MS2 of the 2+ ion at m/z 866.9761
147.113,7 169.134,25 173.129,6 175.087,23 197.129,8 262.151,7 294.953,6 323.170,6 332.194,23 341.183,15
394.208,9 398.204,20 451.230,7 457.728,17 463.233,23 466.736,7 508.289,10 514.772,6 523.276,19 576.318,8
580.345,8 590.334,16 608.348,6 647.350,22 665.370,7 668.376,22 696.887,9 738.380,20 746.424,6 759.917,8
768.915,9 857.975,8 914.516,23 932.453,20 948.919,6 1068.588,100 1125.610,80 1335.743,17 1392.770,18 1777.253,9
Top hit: PVGSGPLGPGPAGLLMGQK (99%)
Mods: none; Molecular formula: C77H129N21O22S; Theoretical neutral mass: 1731.9342 Da; Mass error: +2.0 ppm; Intensity explained: 74%; Taxon: Homo sapiens; Order not fixed by the main ion series: P1-V2, G3-S4, P6-L7, P9-G10, P11-A12, G13-L14, G17-Q18
Peak identities: y1+ = 147.113; y3+ = 332.194; y4+ = 463.233; y5+ = 576.318; y7+ = 746.424; y9+ = 914.516; y11+ = 1068.588; y12+ = 1125.610; y14+ = 1335.743; y14++ = 668.376; y15+ = 1392.770; y15++ = 696.887; y17++ = 768.915; b2+ = 197.129; b4+ = 341.183; b5+ = 398.204; b7+ = 608.348; b8+ = 665.370; y17-H2O++ = 759.917; b4-H2O+ = 323.170; b7-H2O+ = 590.334; b8-H2O+ = 647.350; a2+ = 169.134; a7+ = 580.345; precursor-H2O++ = 857.975

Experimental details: Origin (species): Homo sapiens. Enzyme: trypsin. Fragmentation: HCD.